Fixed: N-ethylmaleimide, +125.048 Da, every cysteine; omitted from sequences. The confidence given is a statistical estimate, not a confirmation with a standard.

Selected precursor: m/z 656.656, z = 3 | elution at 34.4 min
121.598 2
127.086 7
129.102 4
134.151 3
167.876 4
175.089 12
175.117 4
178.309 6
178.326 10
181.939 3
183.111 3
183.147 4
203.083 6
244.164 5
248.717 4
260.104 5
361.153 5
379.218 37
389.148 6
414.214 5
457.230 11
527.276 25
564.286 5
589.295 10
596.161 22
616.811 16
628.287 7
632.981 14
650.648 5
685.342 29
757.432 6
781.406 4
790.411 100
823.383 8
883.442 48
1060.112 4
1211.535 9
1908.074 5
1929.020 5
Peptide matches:
  AMGEPIHSTTADERPSLR | 0.90
Modifications: none | Formula: C81H134N26O29S | Calculated mass: 1966.9531 Da | Intensity explained: 71% | Bond coverage: 9 of 17 | Protein match: BY PROTMAP: gi|647397375|emb|CDR40351.1| RHTO0S05e02124g1_1 [Rhodosporidium toruloides] (FGENESH: predicted gene_6.452, A0A0K3CD51) | Protein positions: 9-26 | Taxon: Rhodotorula toruloides | Neutral mass: 1966.946 Da | Residues whose order the peaks leave open: P5-I6, T9-D12, E13-L17
Ion assignments:
121.598 2 none
127.086 7 none
129.102 4 none
134.151 3 none
167.876 4 none
175.089 12 a2
175.117 4 y1
178.309 6 none
178.326 10 none
181.939 3 none
183.111 3 none
183.147 4 none
203.083 6 b2
244.164 5 none
248.717 4 none
260.104 5 b3
361.153 5 a4
379.218 37 y6^2
389.148 6 b4
414.214 5 none
457.230 11 none
527.276 25 none
564.286 5 y10-H2O^2
589.295 10 y16^3
596.161 22 none
616.811 16 y11^2
628.287 7 none
632.981 14 y17^3
650.648 5 parent-H2O^3
685.342 29 y12^2
757.432 6 y6
781.406 4 y14-H2O^2
790.411 100 y14^2
823.383 8 b8
883.442 48 y16^2
1060.112 4 none
1211.535 9 b12
1908.074 5 none
1929.020 5 none

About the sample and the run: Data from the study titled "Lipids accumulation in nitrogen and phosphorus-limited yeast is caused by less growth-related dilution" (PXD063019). The study's record names Yarrowia lipolytica and Rhodotorula toruloides. Digested with trypsin. Precursors were fragmented using HCD.